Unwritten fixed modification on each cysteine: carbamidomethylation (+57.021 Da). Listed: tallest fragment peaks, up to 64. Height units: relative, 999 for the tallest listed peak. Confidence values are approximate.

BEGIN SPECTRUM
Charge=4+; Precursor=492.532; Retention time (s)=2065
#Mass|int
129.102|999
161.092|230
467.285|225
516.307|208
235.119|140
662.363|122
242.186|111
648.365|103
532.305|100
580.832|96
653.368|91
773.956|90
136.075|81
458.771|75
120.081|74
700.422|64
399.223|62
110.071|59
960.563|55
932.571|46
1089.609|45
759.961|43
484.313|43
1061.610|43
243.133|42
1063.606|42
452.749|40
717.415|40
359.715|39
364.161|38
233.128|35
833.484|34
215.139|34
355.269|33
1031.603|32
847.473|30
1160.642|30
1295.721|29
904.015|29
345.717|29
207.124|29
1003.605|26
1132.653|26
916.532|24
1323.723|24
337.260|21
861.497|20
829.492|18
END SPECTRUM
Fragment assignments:
- y2, 161.092
- b2, 242.186
- b3, 355.269
- b4, 484.313
- b6^2, 359.715
- b7, 847.473
- b8^2, 452.749
- b12^2, 700.422
- b12^3, 467.285
- b13^2, 773.956
- b13^3, 516.307
- b15^2, 904.015
- b3-18, 337.260
- int(EPH), 364.161
- immonium H, 110.071
- immonium F, 120.081
- immonium Y, 136.075
ID: LKLEPHEGLLLRFPYAA
Confidence: confident
Mods: none | Chemical formula: C94H147N23O23 | Explained intensity: 36% | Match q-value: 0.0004 | Neutral mass: 1966.099 Da

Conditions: The sample analysed here came from Homo sapiens. Protease: trypsin. Acquired with HCD fragmentation.